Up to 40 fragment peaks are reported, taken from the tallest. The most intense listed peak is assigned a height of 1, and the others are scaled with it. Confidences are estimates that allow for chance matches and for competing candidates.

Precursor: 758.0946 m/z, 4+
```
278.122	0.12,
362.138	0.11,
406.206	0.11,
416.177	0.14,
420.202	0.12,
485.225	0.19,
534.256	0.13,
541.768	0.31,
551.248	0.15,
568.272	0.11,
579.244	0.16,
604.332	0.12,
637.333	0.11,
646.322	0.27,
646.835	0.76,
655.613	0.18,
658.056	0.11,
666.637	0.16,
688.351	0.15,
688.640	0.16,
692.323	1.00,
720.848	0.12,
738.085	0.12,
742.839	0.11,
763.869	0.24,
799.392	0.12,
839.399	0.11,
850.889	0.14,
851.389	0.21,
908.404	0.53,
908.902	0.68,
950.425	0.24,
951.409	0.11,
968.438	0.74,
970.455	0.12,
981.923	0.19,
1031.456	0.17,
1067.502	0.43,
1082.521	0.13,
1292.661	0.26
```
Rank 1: DGKDYIFEVM(ox)DC(pam)SM(ox)PLIGEHQVEDR (confidence 99%)
Modifications: oxidation on M10, propionamide on C12 and oxidation on M14; Calculated mass: 3028.3253 Da; Mass error: +7.9 ppm; Explained intensity: 80%; Backbone bonds with an ion: 13 of 24; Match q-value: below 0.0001; Observed mass: 3028.349 Da; Order not shown by the fragments: D1-D4, S13-M14, P15-L16, G18-H20, Q21-R25
What each peak is:
ion	m/z
y5+	646.322
y8++	485.225
y9+	1082.521
y9++	541.768
y11+	1292.661
y11++	646.835
y13++	763.869
y14++	850.889
y15++	908.404
y16++	981.923
y17++	1031.456
b4+	416.177
b5+	579.244
b6+	692.323
b7+	839.399
b7++	420.202
b8+	968.438
b9+	1067.502
b9++	534.256
b8-H2O+	950.425
b8-NH3+	951.409
a5+	551.248
internal VM(ox)D	362.138
y14++ isotope	851.389
y15++ isotope	908.902

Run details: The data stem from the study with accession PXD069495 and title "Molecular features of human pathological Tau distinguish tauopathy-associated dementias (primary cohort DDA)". Sample source (organism): Homo sapiens. Recorded for this sample: material: cerebral cortex; clinical group: chronic traumatic encephalopathy; extract: sarkosyl-insoluble fraction. Peptides were produced with trypsin as the protease. The spectra were recorded on timsTOF Pro.